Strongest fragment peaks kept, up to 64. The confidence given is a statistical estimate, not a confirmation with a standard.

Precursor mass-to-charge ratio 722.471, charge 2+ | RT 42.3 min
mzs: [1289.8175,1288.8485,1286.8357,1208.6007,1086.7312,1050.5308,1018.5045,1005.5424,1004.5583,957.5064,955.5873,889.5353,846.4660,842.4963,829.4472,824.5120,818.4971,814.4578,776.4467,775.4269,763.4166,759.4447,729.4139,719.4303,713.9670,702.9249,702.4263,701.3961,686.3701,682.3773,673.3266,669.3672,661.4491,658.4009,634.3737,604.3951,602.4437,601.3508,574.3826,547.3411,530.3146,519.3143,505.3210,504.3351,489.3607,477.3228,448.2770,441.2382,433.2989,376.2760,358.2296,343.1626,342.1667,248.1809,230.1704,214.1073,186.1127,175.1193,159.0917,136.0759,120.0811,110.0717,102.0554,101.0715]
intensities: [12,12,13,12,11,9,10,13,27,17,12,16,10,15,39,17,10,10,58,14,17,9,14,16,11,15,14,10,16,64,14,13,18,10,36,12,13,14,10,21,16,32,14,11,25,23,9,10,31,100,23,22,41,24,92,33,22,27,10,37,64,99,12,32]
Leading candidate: (tmt)-QTAAQLILK(tmt), confident, 99%
Modified residues: a TMT 6/10/11-plex tag on the N-terminus and a TMT 6/10/11-plex tag on K9
Bonds covered: 7 of 8
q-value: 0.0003
Protein match: Core histone macro-H2A.1 (Macroh2a1, Q02874)
Observed mass: 1442.927 Da
Order taken from the database: T2-A3
Peak annotations:
376.2760  y1
489.3607  y2
602.4437  y3
358.2296  b1
530.3146  b3
601.3508  b4
729.4139  b5
842.4963  b6
955.5873  b7
101.0715  immonium Q
230.1704  intact tag

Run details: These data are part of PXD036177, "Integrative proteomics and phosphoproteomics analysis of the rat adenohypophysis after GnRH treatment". Origin (species): Rattus norvegicus. Recorded for this sample: material: adenohypophysis; multiplexed conditions: negative control and GnRH (gonadorelin) treated. The protease here was trypsin. Instrument used: Q Exactive HF. Fragmentation used: HCD.